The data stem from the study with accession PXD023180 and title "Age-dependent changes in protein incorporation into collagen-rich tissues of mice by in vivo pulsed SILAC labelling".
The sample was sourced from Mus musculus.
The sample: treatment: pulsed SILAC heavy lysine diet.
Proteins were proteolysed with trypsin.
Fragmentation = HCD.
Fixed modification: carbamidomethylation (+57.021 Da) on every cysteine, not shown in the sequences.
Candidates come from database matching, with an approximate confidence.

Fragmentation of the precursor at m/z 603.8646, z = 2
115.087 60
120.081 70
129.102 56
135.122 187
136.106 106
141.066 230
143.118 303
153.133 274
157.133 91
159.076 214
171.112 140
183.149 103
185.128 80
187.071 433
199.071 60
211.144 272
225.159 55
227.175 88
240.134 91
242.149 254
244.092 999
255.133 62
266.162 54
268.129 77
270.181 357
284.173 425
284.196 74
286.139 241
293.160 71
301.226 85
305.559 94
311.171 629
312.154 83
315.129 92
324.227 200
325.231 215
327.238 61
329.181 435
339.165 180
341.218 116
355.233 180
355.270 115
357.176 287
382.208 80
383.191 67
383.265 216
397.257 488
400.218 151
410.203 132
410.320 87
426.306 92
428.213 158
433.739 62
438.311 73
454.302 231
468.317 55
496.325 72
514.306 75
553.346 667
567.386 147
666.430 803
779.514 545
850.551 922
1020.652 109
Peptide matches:
#1 ADGLAILGVLMK(+6) [confident]
Molecular formula: C48[13C]6H97N13O15S
Theoretical neutral mass: 1205.7149 Da
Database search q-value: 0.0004
Precursor neutral mass: 1205.715 Da
Fragment matches:
y1	153.13
y2	284.17
y3	397.26
y4	496.33
y5	553.35
y6	666.43
y7	779.51
y8	850.55
y10	1020.65
b2	187.07
b3	244.09
b4	357.18
b5	428.21
y1-H2O	135.12
y1-NH3	136.11
y2-H2O	266.16
b4-H2O	339.17
b5-H2O	410.20
a2	159.08
a4	329.18
a5	400.22
internal-GL-CO	143.12
internal-LA-CO	157.13
internal-GL	171.11
internal-LA	185.13
internal-IL	227.18
internal-GLA	242.15
internal-LGV	270.18
internal-ILG	284.20
internal-DGL	286.14
internal-GLAI	355.23
internal-ILGV	383.27